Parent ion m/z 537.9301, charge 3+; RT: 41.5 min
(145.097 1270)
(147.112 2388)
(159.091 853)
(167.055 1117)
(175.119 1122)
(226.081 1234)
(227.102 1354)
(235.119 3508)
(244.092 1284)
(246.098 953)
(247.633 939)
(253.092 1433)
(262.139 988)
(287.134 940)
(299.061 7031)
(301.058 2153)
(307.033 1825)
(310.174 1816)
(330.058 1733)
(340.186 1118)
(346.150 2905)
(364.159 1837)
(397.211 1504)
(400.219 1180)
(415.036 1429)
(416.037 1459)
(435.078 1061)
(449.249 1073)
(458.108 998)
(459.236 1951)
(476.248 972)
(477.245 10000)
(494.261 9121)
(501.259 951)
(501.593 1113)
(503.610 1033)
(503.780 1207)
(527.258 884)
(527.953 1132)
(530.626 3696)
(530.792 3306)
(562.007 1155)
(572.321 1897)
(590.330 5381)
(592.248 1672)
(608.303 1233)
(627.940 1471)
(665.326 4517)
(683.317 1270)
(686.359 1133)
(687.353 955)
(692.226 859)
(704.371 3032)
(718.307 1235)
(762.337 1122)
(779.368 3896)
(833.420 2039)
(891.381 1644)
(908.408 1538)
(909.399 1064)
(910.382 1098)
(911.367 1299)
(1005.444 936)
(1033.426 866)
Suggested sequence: HPEIINENGNPSYK
Posterior probability: 0.99
Other contenders: -
Calculated monoisotopic mass: 1610.7689 Da
Precursor error: -0.3 ppm
Share of listed intensity explained: 57%
Measured neutral mass: 1610.768 Da
Stretches of unproven order: H1-P2
Marked peaks: 147.112 = y1; 226.081 = int NE-18; 227.102 = int PE; 235.119 = b2; 244.092 = int NE; 247.633 = y4(2+); 310.174 = y2; 340.186 = int PEI; 346.150 = b3-18; 364.159 = b3; 397.211 = y3; 449.249 = a4; 459.236 = b4-18; 476.248 = y4-18; 477.245 = b4; 494.261 = y4; 572.321 = b5-18; 590.330 = b5; 608.303 = y5; 665.326 = y6; 686.359 = b6-18; 687.353 = b6-17; 704.371 = b6; 762.337 = y7-17; 779.368 = y7; 833.420 = b7; 891.381 = y8-17; 908.408 = y8

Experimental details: Material from Homo sapiens was analysed. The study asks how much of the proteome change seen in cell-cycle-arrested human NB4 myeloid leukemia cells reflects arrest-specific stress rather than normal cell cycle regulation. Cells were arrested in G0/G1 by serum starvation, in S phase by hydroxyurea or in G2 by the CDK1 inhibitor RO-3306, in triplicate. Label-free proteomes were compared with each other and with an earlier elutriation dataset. Experimental condition: strain: NB4; material: cells; medium: RPMI-1640; method: label-free nanoLC-MS/MS, Q Exactive, Top10 HCD. These are HCD spectra.